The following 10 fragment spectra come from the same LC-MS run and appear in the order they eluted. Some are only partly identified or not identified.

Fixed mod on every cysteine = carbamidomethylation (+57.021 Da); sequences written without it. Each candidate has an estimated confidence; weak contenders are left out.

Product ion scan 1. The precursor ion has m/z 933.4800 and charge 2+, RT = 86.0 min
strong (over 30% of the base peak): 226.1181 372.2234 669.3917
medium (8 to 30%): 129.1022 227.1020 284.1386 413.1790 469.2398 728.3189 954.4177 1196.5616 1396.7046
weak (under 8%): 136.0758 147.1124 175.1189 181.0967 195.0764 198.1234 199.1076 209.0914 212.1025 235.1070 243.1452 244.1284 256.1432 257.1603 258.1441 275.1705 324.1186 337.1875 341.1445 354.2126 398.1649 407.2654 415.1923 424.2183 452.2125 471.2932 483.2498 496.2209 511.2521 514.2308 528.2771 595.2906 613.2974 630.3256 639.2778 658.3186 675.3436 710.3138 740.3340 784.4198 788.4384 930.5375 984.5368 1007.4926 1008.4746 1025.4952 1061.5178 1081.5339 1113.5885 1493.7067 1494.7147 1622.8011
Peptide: KNPEPWETVDPTVPQK picked at isotope +1
Confidence: 90%
Ion assignments:
y3	372.2234
b2-NH3	226.1181
y6	669.3917
y1-H2O	129.1022
int(PWETVD)	728.3189
b4	469.2398
y12	1396.7046
b10	1196.5616
int(PW)	284.1386
int(EPW)	413.1790
int(PE)	227.1020
int(PE-H2O)	209.0914
b2	243.1452
int(NP)	212.1025
y2	275.1705
y2-NH3	258.1441
b4-NH3	452.2125
int(NPE)	341.1445
int(PT)	199.1076
y1	147.1124
y7	784.4198
y3-H2O	354.2126
y4	471.2932
int(PWET)	514.2308
int(PEPWE)	639.2778
int(PW-CO)	256.1432
y10	1113.5885
y2-H2O	257.1603
y14	1622.8011
y9	984.5368
int(PWETV)	613.2974
int(PT-H2O)	181.0967
b9	1081.5339

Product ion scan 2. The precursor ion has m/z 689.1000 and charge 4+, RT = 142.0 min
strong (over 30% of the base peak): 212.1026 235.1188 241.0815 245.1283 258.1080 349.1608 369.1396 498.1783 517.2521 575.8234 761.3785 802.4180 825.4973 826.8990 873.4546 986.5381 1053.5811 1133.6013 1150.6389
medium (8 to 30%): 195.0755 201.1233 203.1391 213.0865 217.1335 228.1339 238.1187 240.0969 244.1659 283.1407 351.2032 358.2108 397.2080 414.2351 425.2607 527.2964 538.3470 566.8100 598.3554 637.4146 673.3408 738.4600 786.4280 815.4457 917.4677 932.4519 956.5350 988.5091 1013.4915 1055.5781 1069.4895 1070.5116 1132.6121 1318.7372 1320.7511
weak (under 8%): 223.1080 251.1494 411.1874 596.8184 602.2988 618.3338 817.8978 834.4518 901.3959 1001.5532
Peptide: EEQEVAMLGVPHN[Deamidated]PAPPMSTVIHIR
Confidence: 60%
Other possibilities: EEQEVAMLGVPHNPAPPMSTVIHIR picked at isotope +1 30%
Ion assignments for the first candidate:
y10^2	575.8234
y10	1150.6389
y9	1053.5811
b3-H2O	369.1396
b2-H2O	241.0815
y10-NH3	1133.6013
y7	825.4973
b4-H2O	498.1783
y4	538.3470
y10-H2O^2	566.8100
y12	1318.7372
y8	956.5350
y3	425.2607
y6	738.4600
b10-NH3	1069.4895
y5	637.4146
y9^2	527.2964

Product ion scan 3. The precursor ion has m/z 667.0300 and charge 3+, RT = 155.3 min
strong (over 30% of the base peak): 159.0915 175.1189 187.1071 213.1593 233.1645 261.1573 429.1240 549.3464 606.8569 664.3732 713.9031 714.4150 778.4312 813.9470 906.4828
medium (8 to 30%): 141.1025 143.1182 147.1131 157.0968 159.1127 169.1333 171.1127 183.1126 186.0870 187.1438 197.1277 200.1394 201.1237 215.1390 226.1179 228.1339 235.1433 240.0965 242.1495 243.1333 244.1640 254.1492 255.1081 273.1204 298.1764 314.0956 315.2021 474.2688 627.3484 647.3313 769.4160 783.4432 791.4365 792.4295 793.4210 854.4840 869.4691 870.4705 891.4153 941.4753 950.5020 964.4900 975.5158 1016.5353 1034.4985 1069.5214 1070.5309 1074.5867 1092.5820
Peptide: VSGQAEVDDILAAVRPTTR picked at isotope +1
Confidence: 90%
Ion assignments:
y15^2	813.9470
y12^2	664.3732
y1	175.1189
y11^2	606.8569
y13^2	713.9031
y10^2	549.3464
y14^2	778.4312
b2	187.1071
y17^2	906.4828
int(AAV)	242.1495
y4	474.2688
y8-NH3	854.4840
y14-H2O^2	769.4160
y16-NH3^2	869.4691
int(SGQ)	273.1204
b3-H2O	226.1179
a2	159.1127
y18-NH3^2	941.4753
y7-NH3	783.4432
int(SGQ-H2O)	255.1081

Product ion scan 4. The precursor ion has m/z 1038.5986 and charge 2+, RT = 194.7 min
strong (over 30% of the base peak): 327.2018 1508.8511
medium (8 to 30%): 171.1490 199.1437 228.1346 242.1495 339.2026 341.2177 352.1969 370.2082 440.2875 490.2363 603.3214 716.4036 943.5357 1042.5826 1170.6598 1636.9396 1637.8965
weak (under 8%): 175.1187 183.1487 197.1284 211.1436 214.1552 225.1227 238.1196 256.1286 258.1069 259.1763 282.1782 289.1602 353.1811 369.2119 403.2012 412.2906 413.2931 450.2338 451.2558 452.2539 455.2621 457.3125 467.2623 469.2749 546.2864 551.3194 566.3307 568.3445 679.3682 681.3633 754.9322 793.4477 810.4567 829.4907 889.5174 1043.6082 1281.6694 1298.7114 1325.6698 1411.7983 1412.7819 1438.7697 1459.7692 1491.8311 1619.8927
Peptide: VVQLQPLQQVNLILSNNR
Confidence: 99%
Mass error: -1.2 ppm
Ion assignments:
y13	1508.8511
b3	327.2018
y5	603.3214
y8	943.5357
y4	490.2363
y10	1170.6598
b4	440.2875
b2	199.1437
int(QL)	242.1495
int(VQ)	228.1346
y6	716.4036
int(QLQ)	370.2082
a2	171.1490
y9	1042.5826
int(VQL)	341.2177
int(LQP)	339.2026
y13-NH3	1491.8311
y1	175.1187
int(QLQP)	467.2623
y11	1298.7114
int(VQLQ)	469.2749
y14-NH3^2	810.4567
b5	568.3445
int(QL-CO)	214.1552
y14-NH3	1619.8927
int(PLQQV)	566.3307
y7	829.4907
y3	403.2012
y12	1411.7983
y11-NH3	1281.6694
b5-NH3	551.3194
b8-NH3	889.5174
y13^2	754.9322
int(QVNL)	455.2621
int(PL)	211.1436
int(PL-CO)	183.1487
a4	412.2906
y2	289.1602

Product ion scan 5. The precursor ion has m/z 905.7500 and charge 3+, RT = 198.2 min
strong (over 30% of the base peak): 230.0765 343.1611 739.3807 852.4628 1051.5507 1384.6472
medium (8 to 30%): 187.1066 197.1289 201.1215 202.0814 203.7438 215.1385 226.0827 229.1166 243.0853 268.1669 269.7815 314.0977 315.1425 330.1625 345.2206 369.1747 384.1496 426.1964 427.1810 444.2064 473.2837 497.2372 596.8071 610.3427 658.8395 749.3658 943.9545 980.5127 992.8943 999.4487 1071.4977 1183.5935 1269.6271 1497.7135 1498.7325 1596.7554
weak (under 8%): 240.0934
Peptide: NDITAWQECVNNSMAQLEHQAVR picked at isotope +1
Confidence: 80%
Other possibilities: NDITAWQ[Deamidated]ECVNNSMAQLEHQAVR 10%
Ion assignments for the first candidate:
b2	230.0765
b3	343.1611
y6	739.3807
y7	852.4628
y9	1051.5507
y11	1269.6271
b4-NH3	427.1810
y5	610.3427
y13	1497.7135
y4	473.2837
y8	980.5127
b4-H2O	426.1964
b4	444.2064
y14	1596.7554
b5-H2O	497.2372
a2	202.0814
y13^2	749.3658
int(IT)	215.1385
y3	345.2206
int(IT-H2O)	197.1289
int(DIT)	330.1625
int(WQ)	315.1425
int(DI)	229.1166
int(DI-CO)	201.1215

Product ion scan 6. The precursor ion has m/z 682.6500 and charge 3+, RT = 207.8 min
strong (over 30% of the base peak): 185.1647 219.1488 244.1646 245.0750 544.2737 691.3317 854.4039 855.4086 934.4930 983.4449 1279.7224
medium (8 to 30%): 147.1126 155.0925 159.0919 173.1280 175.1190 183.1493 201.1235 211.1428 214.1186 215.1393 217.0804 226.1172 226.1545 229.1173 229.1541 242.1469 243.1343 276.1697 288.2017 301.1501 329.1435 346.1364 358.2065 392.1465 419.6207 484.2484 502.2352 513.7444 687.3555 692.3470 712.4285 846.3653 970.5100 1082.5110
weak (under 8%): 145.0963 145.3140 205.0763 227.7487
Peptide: TAQEAFESVVEYFGENPK picked at isotope +1
Confidence: 90%
Ion assignments:
y5	544.2737
y6	691.3317
y2	244.1646
y7 iso1	855.4086
y7	854.4039
y8	983.4449
y3	358.2065
int(AQE)	329.1435
y9	1082.5110
y1	147.1126
y2-H2O	226.1545
b8-H2O	846.3653
b3	301.1501
a2	145.0963

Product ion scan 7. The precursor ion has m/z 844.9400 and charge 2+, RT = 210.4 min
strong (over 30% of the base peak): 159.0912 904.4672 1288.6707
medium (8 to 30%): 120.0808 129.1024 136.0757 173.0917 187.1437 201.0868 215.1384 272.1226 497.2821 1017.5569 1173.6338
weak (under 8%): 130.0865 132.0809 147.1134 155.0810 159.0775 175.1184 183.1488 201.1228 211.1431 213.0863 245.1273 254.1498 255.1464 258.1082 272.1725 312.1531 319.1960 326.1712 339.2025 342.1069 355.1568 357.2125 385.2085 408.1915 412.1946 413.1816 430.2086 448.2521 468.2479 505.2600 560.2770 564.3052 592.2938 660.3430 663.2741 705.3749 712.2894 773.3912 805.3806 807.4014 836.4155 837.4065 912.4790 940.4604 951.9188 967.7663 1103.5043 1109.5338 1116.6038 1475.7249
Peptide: TLWN[Deamidated]GVLPFYPQPR
Confidence: 99%
Mass error: -4.0 ppm
Ion assignments:
y7	904.4672
immonium W	159.0912
y11	1288.6707
y8	1017.5569
a2	187.1437
immonium F	120.0808
y4	497.2821
immonium Y	136.0757
y10	1173.6338
int(N[Deamidated]GV)	272.1226
b2	215.1384
int(N[Deamidated]GVL)	385.2085
y6	807.4014
y2-NH3	255.1464
y9	1116.6038
int(PF)	245.1273
y2	272.1725
parent-NH3^2	836.4155
int(LP-CO)	183.1488
y5	660.3430
y1	175.1184
int(LP)	211.1431
int(PFY)	408.1915

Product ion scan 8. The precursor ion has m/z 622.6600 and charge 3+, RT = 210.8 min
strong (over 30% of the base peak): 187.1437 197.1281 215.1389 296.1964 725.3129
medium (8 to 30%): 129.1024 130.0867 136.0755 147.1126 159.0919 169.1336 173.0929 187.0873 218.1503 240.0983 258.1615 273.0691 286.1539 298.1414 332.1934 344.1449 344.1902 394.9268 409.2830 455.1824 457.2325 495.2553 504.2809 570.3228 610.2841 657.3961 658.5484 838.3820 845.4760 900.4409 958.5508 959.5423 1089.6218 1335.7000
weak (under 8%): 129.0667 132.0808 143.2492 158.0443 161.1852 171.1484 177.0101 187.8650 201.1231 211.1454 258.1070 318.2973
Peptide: TLFPVVLEQLDDYNAK picked at isotope +1
Confidence: 90%
Ion assignments:
a2	187.1437
b2-H2O	197.1281
int(PVV)	296.1964
y6	725.3129
b2	215.1389
y1-H2O	129.1024
immonium Y	136.0755
int(LDD)	344.1449
y4	495.2553
y2	218.1503
y1	147.1126
int(PVVL)	409.2830
y5	610.2841
y7	838.3820
b6	657.3961
y1-NH3	130.0867
y3	332.1934
int(EQ-H2O)	240.0983
int(EQ)	258.1070
y2-NH3	201.1231

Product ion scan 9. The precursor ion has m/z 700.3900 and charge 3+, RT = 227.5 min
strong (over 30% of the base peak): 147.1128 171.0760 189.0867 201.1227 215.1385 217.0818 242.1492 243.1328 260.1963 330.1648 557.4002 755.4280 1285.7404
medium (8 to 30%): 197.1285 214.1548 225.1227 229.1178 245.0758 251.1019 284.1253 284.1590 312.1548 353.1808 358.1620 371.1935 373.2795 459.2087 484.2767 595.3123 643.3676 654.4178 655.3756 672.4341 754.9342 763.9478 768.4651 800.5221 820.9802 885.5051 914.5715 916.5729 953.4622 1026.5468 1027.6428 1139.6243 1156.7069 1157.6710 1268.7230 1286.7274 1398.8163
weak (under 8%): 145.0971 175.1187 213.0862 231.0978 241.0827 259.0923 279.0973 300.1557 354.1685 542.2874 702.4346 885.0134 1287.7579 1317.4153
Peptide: TDLEIQ[Deamidated]IEELNKDLALLK
Confidence: 55%
Other possibilities: TDLEIQIEELNKDLALLK picked at isotope +1 40%
Deamidation and a 13C precursor both add about 1 Da.
Ion assignments for the first candidate:
b2	217.0818
int(LE)	243.1328
int(LE-CO)	215.1385
a2	189.0867
y11	1285.7404
y13-H2O^2	755.4280
y2	260.1963
y1	147.1128
b3	330.1648
y5	557.4002
int(DL-CO)	201.1227
int(LE-H2O)	225.1227
y10	1156.7069
y12	1398.8163
int(DL)	229.1178
b4	459.2087
y15^2	885.5051
y8	914.5715
int(DLE)	358.1620
y11^2	643.3676
y14^2	820.9802
b3-H2O	312.1548
y7	800.5221
y9	1027.6428
y6	672.4341
y11-NH3	1268.7230
y3	373.2795
y6-H2O	654.4178
int(EE)	259.0923
int(DLA)	300.1557
int(EE-H2O)	241.0827
int(EE-CO)	231.0978

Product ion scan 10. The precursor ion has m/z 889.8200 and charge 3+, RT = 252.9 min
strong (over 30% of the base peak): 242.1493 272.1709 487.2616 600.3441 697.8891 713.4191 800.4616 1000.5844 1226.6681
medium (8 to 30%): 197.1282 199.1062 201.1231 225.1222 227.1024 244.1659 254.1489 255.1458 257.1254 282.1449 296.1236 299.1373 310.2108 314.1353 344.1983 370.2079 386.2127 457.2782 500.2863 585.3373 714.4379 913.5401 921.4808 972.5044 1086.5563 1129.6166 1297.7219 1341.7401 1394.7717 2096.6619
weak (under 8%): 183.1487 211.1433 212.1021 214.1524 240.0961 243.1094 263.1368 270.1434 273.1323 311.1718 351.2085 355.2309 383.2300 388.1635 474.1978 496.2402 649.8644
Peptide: LQLPVFLQQMQNPESLSILTNPR picked at isotope +1
Confidence: 85%
Ion assignments:
y11	1226.6681
b2	242.1493
y7	800.4616
y5	600.3441
y9	1000.5844
y4	487.2616
y6	713.4191
y2	272.1709
y8	913.5401
y3	386.2127
int(PV)	197.1282
int(PE)	227.1024
int(SL)	201.1231
int(PVF)	344.1983
y2-NH3	255.1458
int(PES-H2O)	296.1236
b2-NH3	225.1222
int(PE-CO)	199.1062
y10	1129.6166
int(QQ)	257.1254
int(LPV)	310.2108
int(PVFLQ)	585.3373
y8^2	457.2782
int(LQQ)	370.2079
int(PES)	314.1353
int(LP-CO)	183.1487
int(QQM)	388.1635
b3	355.2309
int(LP)	211.1433
int(NP)	212.1021
int(QN)	243.1094
a2	214.1524

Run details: The sample comes from Homo sapiens. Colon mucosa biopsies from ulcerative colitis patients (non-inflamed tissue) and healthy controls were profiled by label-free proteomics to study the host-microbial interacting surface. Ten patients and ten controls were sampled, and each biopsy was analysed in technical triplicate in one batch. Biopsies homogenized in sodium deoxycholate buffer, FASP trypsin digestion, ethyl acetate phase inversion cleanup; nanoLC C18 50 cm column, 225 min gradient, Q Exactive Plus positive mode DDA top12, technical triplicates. Proteolytic enzyme: trypsin. For these spectra the fragmentation method was HCD.